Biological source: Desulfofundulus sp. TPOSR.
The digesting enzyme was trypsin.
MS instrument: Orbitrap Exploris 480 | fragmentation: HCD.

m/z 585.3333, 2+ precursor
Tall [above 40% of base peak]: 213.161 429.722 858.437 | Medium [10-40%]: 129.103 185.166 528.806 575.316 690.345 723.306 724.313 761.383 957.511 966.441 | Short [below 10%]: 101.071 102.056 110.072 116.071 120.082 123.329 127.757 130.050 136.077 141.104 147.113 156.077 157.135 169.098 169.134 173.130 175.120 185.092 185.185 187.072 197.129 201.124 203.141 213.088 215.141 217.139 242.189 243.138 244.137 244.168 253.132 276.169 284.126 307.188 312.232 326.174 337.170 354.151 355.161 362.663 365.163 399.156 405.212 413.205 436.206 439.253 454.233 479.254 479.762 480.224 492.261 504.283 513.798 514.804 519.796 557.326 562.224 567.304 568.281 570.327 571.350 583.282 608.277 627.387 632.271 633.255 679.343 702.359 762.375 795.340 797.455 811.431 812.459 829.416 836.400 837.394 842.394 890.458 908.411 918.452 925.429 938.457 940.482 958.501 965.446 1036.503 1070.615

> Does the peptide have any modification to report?
Negative.

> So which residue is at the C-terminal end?
R = arginine.

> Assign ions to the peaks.
y1 175.120, y2 276.169, y3 405.212, y4 504.283, y5 575.316, y6 690.345, y7 761.383, y8 858.437, y8^2 429.722, y9 957.511, y9^2 479.254, b2 213.161, b3 312.232, y9-NH3 940.482, a2 185.166, int(PA-CO) 141.104, int(PA) 169.098, int(VP-CO) 169.134, int(AD) 187.072, int(VP) 197.129, int(PAD) 284.126, int(PADA) 355.161, int(PADAV) 454.233, immonium E 102.056

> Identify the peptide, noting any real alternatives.
VLVPADAVETR (very strong)

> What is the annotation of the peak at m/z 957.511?
Assignment for m/z 957.511: y9, i.e. the last 9 residues (VPADAVETR), charge 1+.

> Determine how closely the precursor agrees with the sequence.
By calculation the m/z is 585.3299, which means an error of +5.9 ppm.